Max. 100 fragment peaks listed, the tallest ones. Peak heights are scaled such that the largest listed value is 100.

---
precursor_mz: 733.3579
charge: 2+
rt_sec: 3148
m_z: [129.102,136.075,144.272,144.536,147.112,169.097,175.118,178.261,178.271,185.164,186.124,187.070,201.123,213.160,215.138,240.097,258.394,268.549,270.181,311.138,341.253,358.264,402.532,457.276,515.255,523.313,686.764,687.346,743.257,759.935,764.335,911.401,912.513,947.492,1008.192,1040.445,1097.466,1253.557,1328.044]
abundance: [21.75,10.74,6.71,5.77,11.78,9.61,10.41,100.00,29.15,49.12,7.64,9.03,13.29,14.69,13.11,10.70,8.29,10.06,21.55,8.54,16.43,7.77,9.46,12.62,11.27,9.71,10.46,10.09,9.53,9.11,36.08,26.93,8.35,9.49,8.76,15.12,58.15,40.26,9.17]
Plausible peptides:
  VIGVGEFGEVC(cam)SGR (confidence 0.99)
Mods: carbamidomethylation on C11
Monoisotopic mass: 1464.7031 Da
Protein: receptor protein-tyrosine kinase (EPHA4, A0A096MZK5)
Identified fragments: y1 (175.118), a2 (185.164), b2 (213.160), b3 (270.181), y7 (764.335), y8 (911.401), y9 (1040.445), y10 (1097.466), y12 (1253.557)

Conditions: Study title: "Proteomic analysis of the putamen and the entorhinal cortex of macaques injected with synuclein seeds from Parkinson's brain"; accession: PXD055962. The sample: organism: Papio (baboon). Proteins were cut into peptides with trypsin. Recorded with HCD fragmentation (instrument: Orbitrap Fusion Lumos).